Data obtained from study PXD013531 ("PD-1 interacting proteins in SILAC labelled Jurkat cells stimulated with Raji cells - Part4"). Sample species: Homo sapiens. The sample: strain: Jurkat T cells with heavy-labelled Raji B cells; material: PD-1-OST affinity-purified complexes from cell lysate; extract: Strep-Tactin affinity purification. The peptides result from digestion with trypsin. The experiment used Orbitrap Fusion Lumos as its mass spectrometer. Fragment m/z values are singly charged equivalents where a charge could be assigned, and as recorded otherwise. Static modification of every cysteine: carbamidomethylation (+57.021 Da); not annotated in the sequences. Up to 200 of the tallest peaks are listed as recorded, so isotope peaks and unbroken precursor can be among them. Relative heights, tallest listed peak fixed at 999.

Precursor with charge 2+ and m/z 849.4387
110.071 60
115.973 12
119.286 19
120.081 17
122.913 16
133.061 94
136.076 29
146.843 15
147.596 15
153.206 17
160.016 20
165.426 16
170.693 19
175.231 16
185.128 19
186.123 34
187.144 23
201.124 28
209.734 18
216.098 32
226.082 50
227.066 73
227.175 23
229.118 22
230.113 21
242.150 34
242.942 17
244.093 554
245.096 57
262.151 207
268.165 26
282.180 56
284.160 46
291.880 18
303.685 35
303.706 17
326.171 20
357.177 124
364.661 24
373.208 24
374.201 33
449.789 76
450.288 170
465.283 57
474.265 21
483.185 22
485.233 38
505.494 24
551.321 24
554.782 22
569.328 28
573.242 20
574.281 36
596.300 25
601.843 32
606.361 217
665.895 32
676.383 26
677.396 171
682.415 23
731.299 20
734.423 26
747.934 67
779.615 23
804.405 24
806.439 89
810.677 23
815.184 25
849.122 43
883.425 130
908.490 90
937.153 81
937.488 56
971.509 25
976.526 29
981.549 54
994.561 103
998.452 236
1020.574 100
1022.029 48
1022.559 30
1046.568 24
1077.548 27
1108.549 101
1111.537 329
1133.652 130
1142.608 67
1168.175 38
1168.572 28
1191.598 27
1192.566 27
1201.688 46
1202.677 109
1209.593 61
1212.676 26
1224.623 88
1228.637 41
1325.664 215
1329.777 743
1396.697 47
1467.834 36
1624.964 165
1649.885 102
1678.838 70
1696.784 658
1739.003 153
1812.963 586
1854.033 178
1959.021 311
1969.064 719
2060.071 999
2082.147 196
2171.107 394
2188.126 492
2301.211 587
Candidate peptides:
#1 TSLATILDGGEENLEK[Label:13C(6)15N(2)] - 0.85
Modified residues: a heavy SILAC label on K16 | Molecular formula: C65[13C]6H120N16[15N]2O29 | Monoisotopic mass: 1696.8611 Da | Mass error: +1.1 ppm | Share of listed intensity explained: 10% | Backbone bonds with an ion: 6 of 15 | Protein's organism: Homo sapiens | Precursor neutral mass: 1696.863 Da | Residues whose order the peaks leave open: T1-L3, G9-K16
Annotated peaks: 284.160 = b3-18, 373.208 = b4, 569.328 = b6-18, 682.415 = b7-18, 883.425 = y8, 998.452 = y9, 1111.537 = y10, 1224.623 = y11, 1325.664 = y12, 1396.697 = y13